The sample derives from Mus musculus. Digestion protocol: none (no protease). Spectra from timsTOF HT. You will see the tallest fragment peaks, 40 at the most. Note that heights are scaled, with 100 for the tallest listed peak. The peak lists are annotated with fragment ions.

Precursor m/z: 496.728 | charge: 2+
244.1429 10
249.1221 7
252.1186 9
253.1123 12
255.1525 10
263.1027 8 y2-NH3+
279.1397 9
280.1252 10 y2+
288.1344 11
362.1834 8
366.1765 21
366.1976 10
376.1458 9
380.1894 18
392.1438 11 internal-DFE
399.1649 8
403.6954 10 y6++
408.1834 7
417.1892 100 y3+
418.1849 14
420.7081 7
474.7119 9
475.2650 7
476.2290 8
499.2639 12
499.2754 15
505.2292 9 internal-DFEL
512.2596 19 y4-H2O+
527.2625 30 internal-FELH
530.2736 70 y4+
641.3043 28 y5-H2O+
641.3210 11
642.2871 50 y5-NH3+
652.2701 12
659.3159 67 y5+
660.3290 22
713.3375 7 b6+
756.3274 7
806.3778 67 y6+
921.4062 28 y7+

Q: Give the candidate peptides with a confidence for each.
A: ADFELHNF
Conf.: 0.99

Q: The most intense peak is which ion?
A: m/z 417.1892 is y3+: the last 3 residues (HNF), charge 1+.

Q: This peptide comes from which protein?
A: Protein DDI1 homolog 2 (Ddi2, A2ADY9), residues 23 to 30.

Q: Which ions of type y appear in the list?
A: y2, y3, y4, y5, y6 and y7.

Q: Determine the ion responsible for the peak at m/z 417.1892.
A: m/z 417.1892, ion y3+, the last 3 residues (HNF), charge 1+.